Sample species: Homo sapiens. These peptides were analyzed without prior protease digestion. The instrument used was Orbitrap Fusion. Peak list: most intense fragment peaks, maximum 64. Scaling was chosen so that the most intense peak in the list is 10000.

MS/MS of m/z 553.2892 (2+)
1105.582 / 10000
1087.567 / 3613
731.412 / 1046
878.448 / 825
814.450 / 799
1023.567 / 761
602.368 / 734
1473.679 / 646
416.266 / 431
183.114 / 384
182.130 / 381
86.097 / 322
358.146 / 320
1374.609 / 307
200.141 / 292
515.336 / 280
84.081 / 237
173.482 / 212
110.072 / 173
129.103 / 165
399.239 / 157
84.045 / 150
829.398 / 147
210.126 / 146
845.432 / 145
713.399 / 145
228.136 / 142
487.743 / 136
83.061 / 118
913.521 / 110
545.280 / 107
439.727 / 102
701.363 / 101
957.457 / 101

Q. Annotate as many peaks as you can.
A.
mz,ion
416.266,y3 +RQL
515.336,y4 +V
602.368,y5 +S
731.412,y6 +E
878.448,y7 +M(+15.99)
439.727,y7++
228.136,b2 +QV
487.743,b8++
399.239,y3-NH3
713.399,y6-H2O
814.450,y7-CH4SO
913.521,y8-CH4SO
210.126,b2-H2O
358.146,b3-NH3
829.398,b7-NH3
957.457,b8-NH3
200.141,a2
1105.582,prec
84.045,immonium E-H2O
86.097,immonium L/I

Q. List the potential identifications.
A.
1. QVM(+15.99)ESVRQL (99%)